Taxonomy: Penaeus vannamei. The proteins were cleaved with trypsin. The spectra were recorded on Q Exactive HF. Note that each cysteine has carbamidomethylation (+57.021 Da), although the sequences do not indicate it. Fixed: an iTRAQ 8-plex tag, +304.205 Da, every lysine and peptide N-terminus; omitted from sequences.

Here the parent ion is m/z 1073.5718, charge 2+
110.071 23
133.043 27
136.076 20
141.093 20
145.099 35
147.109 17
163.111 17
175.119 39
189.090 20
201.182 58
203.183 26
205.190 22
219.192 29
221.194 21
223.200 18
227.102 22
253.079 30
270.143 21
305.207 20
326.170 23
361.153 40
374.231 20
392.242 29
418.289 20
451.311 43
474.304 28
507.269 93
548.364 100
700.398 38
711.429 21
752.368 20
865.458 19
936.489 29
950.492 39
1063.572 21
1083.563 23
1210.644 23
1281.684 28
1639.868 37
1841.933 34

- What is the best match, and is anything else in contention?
  SDGTSLAFISYPEVLSR (99%)

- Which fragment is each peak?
  Y immonium = 136.076, y1 = 175.119, int. PE = 227.102, int. PEV = 326.170, b1 = 392.242, y4 = 474.304, b2 = 507.269, y6 = 700.398, b5 = 752.368, b6 = 865.458, b7 = 936.489, y8 = 950.492, y9 = 1063.572, b8 = 1083.563, y10 = 1210.644, y11 = 1281.684, y15 = 1639.868

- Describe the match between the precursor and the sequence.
  Calculated m/z 1073.5703 implies an error of +1.4 ppm.

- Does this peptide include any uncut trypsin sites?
  None.